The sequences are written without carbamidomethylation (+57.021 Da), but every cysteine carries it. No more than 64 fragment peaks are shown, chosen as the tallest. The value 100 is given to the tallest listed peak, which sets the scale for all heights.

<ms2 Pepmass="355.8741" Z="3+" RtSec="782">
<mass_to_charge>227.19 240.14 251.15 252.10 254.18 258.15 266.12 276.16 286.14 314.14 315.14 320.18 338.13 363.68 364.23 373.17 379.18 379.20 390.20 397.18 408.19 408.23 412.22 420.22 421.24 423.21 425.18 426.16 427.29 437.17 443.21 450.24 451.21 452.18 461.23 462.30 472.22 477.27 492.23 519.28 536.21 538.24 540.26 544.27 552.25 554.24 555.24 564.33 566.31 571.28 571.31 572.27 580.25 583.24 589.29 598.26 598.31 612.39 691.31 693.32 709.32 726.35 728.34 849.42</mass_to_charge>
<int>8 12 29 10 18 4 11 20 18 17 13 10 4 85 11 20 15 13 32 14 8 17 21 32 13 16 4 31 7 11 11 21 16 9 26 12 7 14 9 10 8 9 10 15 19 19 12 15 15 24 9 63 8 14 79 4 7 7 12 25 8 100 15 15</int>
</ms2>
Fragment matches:
m/z 276.16: y2 +EK
m/z 390.20: y3 +N
m/z 461.23: y4 +A
m/z 589.29: y5 +Q
m/z 726.35: y6 +H
m/z 363.68: y6++
m/z 420.22: y7++ +I
m/z 258.15: y2-H2O
m/z 373.17: y3-NH3
m/z 571.28: y5-H2O
m/z 572.27: y5-NH3
m/z 709.32: y6-NH3
m/z 251.15: internal-IH
m/z 266.12: internal-HQ
m/z 314.14: internal-QAN
m/z 364.23: internal-LIH
m/z 450.24: internal-IHQA
Rank 1: ILIHQANEK 0.99
PTMs: none
Monoisotopic mass: 1064.5978 Da
Precursor mass error: +2.5 ppm

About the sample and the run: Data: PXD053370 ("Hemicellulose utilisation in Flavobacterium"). Biological source: Flavobacterium sp. F52. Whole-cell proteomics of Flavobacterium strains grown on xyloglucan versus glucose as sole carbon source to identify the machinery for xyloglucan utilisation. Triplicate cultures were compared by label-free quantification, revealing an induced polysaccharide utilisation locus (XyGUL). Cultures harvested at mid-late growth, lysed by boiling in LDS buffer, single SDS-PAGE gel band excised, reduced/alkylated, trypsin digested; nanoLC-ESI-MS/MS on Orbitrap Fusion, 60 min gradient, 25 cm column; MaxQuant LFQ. Recorded for this sample: material: whole cells; medium: minimal A medium with glucose. Digested with trypsin. MS/MS acquired on Orbitrap Fusion.